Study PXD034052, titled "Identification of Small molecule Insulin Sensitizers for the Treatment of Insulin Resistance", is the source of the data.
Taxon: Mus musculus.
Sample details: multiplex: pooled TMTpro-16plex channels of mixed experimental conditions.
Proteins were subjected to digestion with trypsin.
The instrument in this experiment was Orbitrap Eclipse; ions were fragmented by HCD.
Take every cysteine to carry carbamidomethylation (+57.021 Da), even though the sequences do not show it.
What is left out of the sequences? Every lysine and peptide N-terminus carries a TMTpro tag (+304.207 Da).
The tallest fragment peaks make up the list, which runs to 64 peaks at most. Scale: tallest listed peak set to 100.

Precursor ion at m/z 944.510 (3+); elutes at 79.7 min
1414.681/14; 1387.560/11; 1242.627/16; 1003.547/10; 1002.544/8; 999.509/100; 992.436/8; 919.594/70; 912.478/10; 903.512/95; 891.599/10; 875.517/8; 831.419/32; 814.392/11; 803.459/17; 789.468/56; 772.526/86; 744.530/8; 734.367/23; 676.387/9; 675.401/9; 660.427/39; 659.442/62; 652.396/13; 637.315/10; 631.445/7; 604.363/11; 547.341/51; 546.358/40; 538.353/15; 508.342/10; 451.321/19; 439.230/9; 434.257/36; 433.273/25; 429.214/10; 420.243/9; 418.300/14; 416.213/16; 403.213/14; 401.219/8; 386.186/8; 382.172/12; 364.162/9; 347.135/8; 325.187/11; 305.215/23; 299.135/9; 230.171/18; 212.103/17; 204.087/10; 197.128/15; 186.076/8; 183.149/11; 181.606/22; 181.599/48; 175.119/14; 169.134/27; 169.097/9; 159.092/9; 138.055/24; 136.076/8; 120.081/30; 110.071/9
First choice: QLLLFPNSTVGDSGVPAPPSFPMR
Assignment confidence: very high
Modifications: only the fixed ones; Calculated monoisotopic mass: 2830.5012 Da; Share of listed intensity explained: 52%; Bond coverage: 13 of 23; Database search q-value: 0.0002; Observed mass: 2830.508 Da; Order not shown by the fragments: P6-V10, G11-D12, S13-V15, P16-A17, S20-F21, P22-M23
Interpreted peaks:
1414.681/14 (y14+); 1387.560/11 (unassigned); 1242.627/16 (y12+); 1003.547/10 (unassigned); 1002.544/8 (unassigned); 999.509/100 (y9+); 992.436/8 (unassigned); 919.594/70 (b5+); 912.478/10 (unassigned); 903.512/95 (unassigned); 891.599/10 (a5+); 875.517/8 (unassigned); 831.419/32 (y7+); 814.392/11 (y7-NH3+); 803.459/17 (unassigned); 789.468/56 (unassigned); 772.526/86 (b4+); 744.530/8 (a4+); 734.367/23 (y6+); 676.387/9 (unassigned); 675.401/9 (unassigned); 660.427/39 (unassigned); 659.442/62 (b3+); 652.396/13 (unassigned); 637.315/10 (y5+); 631.445/7 (a3+); 604.363/11 (unassigned); 547.341/51 (unassigned); 546.358/40 (b2+); 538.353/15 (unassigned); 508.342/10 (unassigned); 451.321/19 (unassigned); 439.230/9 (unassigned); 434.257/36 (unassigned); 433.273/25 (b1+); 429.214/10 (internal-PPSF); 420.243/9 (unassigned); 418.300/14 (unassigned); 416.213/16 (y7++); 403.213/14 (y3+); 401.219/8 (unassigned); 386.186/8 (y3-NH3+); 382.172/12 (unassigned); 364.162/9 (unassigned); 347.135/8 (unassigned); 325.187/11 (internal-GVPA); 305.215/23 (cleaved tag); 299.135/9 (internal-PNS); 230.171/18 (unassigned); 212.103/17 (internal-PN); 204.087/10 (unassigned); 197.128/15 (internal-VP); 186.076/8 (unassigned); 183.149/11 (unassigned); 181.606/22 (unassigned); 181.599/48 (unassigned); 175.119/14 (y1+); 169.134/27 (internal-VP-CO); 169.097/9 (internal-PA); 159.092/9 (unassigned); 138.055/24 (unassigned); 136.076/8 (unassigned); 120.081/30 (imm F); 110.071/9 (unassigned)